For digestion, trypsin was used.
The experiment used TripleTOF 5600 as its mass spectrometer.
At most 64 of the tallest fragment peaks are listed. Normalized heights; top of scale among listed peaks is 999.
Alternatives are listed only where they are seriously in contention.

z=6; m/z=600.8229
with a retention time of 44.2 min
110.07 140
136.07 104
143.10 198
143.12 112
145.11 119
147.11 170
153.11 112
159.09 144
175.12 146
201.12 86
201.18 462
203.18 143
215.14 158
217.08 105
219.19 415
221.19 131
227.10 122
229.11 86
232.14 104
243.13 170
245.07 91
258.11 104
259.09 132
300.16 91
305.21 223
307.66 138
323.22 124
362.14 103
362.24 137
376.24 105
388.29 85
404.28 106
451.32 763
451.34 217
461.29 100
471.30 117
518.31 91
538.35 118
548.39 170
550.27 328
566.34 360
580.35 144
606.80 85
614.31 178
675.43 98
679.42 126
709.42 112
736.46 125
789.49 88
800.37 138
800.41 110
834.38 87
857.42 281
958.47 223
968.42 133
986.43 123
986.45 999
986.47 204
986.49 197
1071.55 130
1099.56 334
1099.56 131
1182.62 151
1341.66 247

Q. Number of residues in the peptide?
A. The peptide is 24 residues long.

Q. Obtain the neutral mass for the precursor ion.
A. 3598.894 Da, the result of (m/z minus 1.00728) times 6.

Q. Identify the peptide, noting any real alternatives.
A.
1) [iTRAQ8plex]-GHDGEGELLEFK[iTRAQ8plex]TDEEQVIEGLDK[iTRAQ8plex] (confident)

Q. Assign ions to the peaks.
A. 451.32: y1, 566.34: y2, 679.42: y3, 736.46: y4, 362.24: b1, 614.31: b3, 307.66: b3++, 800.37: b5, 857.42: b6, 986.45: b7, 550.27: b8++, 606.80: b9++, 1341.66: b10, 968.42: b7-H2O, 471.30: a2, 110.07: imm(H), 305.21: whole tag